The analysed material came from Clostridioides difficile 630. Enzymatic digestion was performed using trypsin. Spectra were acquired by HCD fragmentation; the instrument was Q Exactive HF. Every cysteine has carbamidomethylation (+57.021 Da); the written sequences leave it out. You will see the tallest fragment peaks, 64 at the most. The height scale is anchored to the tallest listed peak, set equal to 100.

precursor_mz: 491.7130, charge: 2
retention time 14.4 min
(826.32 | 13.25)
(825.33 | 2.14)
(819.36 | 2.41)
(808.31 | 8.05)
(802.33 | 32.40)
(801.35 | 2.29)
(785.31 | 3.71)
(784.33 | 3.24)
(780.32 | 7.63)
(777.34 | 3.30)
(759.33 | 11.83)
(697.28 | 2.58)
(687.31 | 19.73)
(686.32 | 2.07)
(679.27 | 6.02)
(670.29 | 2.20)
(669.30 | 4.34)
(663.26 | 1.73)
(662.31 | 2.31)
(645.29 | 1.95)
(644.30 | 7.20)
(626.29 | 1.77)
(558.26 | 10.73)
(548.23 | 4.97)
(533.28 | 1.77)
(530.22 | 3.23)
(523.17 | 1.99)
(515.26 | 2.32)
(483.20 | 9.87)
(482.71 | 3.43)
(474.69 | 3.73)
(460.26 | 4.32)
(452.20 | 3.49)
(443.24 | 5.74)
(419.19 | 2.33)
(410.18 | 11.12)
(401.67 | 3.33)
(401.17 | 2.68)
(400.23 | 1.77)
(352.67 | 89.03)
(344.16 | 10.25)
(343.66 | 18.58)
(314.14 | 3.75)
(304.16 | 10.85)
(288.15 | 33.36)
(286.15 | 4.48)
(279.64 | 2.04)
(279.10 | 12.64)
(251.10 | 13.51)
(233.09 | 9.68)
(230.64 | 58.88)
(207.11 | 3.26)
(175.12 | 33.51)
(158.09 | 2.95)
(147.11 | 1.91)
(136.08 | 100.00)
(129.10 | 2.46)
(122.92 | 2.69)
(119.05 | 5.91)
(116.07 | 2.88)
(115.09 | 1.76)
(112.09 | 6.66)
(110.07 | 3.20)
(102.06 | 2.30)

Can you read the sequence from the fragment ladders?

A precursor at m/z 491.7130 with charge 2+ means a neutral mass of 981.411 Da.

y ions in order from the C-terminus, measured from water plus a proton (19.018):
y1 175.12: +156.10 = R
y2 304.16: +129.04 = E
y3 460.26: +156.10 = R
y? 819.36: +359.10 = an open gap
MH+ - last y ion: 163.06 = Y

For the b series, read from the N-terminus and start from a proton (1.007):
b2 279.10: +278.09 = a mass that would fit D + Y, or F + M, or M + M(+15.99)
b4 523.17: +244.07 = a mass that would fit D + E, or M(+15.99) + P
b5 679.27: +156.10 = R
b6 808.31: +129.04 = E
What remains between the final b ion and the whole peptide (MH+, less water)? 156.10 = R

Between the cleavages of b 279.10 and y 819.36, by the precursor mass: 115.03 = D

Partial sequence: YD[gap 244.07]RER.

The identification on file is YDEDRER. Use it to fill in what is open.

- ED: calculated 244.070, observed 244.07
Whole peptide: calculated 981.415 Da, measured 981.411.

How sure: 99%
Fragment assignments: 136.08 is imm Y | 352.67 is y5++ | 175.12 is y1+ | 288.15 is y4++ | 802.33 is y6-NH3+ | 687.31 is y5-NH3+ | 343.66 is y5-H2O++ | 251.10 is a2+ | 279.10 is b2+ | 410.18 is y6++ | 304.16 is y2+ | 558.26 is y4-NH3+ | 344.16 is y5-NH3++ | 483.20 is parent-NH3++ | 808.31 is b6+ | 780.32 is a6+ | 112.09 is imm R-NH3 | 679.27 is b5+ | 443.24 is y3-NH3+ | 286.15 is y2-H2O+ | 460.26 is y3+ | 482.71 is parent-H2O++ | 401.67 is y6-NH3++ | 530.22 is int(EDRE) | 158.09 is y1-NH3+ | 819.36 is y6+ | 102.06 is imm E | 801.35 is y6-H2O+ | 686.32 is y5-H2O+ | 279.64 is y4-NH3++ | 523.17 is b4+